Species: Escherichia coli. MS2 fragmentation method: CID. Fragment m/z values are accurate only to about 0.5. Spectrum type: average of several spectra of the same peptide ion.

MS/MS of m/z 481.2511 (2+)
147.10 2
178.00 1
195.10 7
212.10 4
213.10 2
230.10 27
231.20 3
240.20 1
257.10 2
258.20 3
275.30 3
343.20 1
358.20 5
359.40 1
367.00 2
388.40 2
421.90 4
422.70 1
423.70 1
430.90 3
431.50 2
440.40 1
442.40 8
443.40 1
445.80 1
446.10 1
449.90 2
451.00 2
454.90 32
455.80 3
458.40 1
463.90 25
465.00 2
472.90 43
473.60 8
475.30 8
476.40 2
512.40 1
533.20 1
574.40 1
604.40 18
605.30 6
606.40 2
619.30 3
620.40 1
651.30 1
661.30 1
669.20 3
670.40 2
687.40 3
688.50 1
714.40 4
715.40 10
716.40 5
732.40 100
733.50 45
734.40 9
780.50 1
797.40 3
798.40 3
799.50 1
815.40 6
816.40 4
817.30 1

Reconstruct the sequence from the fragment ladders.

Neutral mass 960.488 Da (precursor m/z 481.2511, 2+).

y series from the C-terminal end, starting value H2O + H+ (19.018):
y1 147.10: +128.08 = K/Q
y2 275.30: +128.20 = K/Q
y3 388.40: +113.10 = L/I
y4 475.30: +86.90 = S
y5 604.40: +129.10 = E
y6 732.40: +128.00 = K/Q
Beyond the last y ion, up to the whole peptide (MH+): 229.09 = perhaps D + N, or K/Q + T (order unknown)

b series (read from the N-terminus; start 1.007, a proton):
b2 230.10: +229.09 = perhaps D + N, or K/Q + T (order unknown)
b3 358.20: +128.10 = K/Q
b(n) 687.40: +329.20 = an unassigned stretch
b(n) 815.40: +128.00 = K/Q
How far from the last b ion to MH+ minus water? 128.08 = K/Q

From these steps alone: (229.09 Da)(K/Q)ESL(K/Q)(K/Q). Read L as L or I.

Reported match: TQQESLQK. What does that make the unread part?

229.09 = TQ (calculated 229.106)
Total: 960.488 Da calculated, 960.488 Da from the precursor.

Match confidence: 0.99
Fragment assignments: 147.10: y1; 275.30: y2; 388.40: y3; 475.30: y4; 604.40: y5; 732.40: y6; 430.90: y7^2+; 230.10: b2; 358.20: b3; 687.40: b6; 815.40: b7; 258.20: y2-NH3; 714.40: y6-H2O; 715.40: y6-NH3; 212.10: b2-H2O; 797.40: b7-H2O; 359.40: b3 M+1; 476.40: y4 M+1; 605.30: y5 M+1; 688.50: b6 M+1; 716.40: y6-NH3 M+1; 733.50: y6 M+1; 816.40: b7 M+1